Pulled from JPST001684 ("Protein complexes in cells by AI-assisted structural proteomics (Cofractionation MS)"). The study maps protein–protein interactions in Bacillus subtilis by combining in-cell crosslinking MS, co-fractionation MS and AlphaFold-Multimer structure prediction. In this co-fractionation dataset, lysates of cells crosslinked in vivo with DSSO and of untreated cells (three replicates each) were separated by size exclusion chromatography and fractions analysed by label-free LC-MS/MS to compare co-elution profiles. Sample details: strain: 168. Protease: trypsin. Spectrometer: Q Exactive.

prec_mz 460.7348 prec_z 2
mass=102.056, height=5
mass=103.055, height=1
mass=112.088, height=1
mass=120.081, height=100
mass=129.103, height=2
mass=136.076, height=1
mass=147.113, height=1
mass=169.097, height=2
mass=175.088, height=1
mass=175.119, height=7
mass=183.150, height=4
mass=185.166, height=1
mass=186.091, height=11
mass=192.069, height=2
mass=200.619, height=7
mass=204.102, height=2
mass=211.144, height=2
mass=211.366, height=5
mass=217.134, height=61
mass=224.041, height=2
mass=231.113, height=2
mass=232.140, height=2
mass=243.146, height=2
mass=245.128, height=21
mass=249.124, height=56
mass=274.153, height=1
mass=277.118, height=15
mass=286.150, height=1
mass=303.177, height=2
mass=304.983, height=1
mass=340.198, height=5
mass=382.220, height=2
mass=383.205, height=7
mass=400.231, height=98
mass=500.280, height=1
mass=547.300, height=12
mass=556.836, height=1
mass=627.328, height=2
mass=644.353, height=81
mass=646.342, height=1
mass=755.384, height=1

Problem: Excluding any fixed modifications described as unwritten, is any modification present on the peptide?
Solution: No, there is none to report.

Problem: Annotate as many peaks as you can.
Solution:
- imm F, 120.081
- y4, 400.231
- y6, 644.353
- internal PF-CO, 217.134
- a2, 249.124
- internal PF, 245.128
- b2, 277.118
- y5, 547.300
- y1, 175.119
- y4^2+, 200.619
- y4-NH3, 383.205
- imm E, 102.056
- internal PA, 169.097
- y3, 303.177
- y2, 232.140
- y4-H2O, 382.220
- y6-NH3, 627.328
- y7-H2O, 755.384
- y3-NH3, 286.150
- y5^2+, 274.153
- imm R-NH3, 112.088

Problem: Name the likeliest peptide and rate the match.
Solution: FEPFPAGR (99%)

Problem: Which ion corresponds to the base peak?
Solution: The m/z 120.081 peak is imm F, meaning the immonium ion of phenylalanine.

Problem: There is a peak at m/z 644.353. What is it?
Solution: What appears at m/z 644.353 is y6, namely the last 6 residues (PFPAGR), charge 1+.

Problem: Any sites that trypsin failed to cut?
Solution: Zero.

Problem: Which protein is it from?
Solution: Uncharacterized RNA pseudouridine synthase YtzG (ytzG, O32068), residues 94 to 101.